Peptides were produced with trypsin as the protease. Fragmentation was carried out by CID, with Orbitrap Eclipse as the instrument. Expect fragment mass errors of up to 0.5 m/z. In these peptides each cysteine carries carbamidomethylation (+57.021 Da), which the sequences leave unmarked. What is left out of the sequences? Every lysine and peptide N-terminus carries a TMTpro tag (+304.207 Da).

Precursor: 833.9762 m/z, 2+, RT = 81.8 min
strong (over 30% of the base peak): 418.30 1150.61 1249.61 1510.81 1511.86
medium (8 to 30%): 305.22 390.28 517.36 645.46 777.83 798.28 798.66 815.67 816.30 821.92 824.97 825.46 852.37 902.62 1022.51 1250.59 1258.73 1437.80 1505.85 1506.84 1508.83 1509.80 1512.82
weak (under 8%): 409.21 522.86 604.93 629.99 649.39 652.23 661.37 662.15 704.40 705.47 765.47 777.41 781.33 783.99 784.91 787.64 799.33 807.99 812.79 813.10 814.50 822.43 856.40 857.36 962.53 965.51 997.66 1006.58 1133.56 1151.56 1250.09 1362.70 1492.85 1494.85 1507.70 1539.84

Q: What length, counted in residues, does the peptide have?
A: Residue count: 12.

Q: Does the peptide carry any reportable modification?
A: Modifications to report: none.

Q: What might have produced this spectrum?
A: IVQGLSINEFSR (confidence 99%)

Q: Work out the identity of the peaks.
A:
390.28 a1
409.21 y3
418.30 b1
517.36 b2
645.46 b3
652.23 y5
765.47 y6
787.64 a5
815.67 b5
824.97 precursor-H2O++
852.37 y7
902.62 b6
965.51 y8
997.66 b7-H2O
1022.51 y9
1133.56 y10-NH3
1150.61 y10
1151.56 y10 isotope
1249.61 y11
1258.73 b9
1492.85 b11

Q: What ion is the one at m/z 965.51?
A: m/z: 965.51 | Ion: y8 | Description: the last 8 residues (LSINEFSR), charge 1+

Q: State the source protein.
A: Malate dehydrogenase (mdh, A0A291QDZ5), residues 295 to 306.

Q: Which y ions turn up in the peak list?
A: y3, y5, y6, y7, y8, y9, y10 and y11.

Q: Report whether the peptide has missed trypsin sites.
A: No, none.